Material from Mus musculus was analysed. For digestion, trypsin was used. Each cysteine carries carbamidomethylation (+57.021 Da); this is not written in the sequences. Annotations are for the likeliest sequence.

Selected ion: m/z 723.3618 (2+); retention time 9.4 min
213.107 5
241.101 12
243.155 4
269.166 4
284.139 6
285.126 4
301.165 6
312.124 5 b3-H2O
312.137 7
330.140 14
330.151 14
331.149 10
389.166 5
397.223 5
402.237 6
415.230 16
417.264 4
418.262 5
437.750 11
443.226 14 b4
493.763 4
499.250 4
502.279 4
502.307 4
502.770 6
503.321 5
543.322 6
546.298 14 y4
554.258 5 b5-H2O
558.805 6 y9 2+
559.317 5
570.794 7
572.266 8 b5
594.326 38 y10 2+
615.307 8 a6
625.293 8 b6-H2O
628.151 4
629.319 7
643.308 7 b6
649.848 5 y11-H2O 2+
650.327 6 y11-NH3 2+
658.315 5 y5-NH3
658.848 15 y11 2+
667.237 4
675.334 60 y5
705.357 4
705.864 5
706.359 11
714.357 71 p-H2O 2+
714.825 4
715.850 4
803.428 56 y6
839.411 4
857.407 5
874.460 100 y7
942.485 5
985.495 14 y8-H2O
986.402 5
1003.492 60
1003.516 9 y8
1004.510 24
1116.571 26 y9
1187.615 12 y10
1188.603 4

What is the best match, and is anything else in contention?
  EEALEAKEELER: 99%

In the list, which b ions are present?
b4, b5 and b6.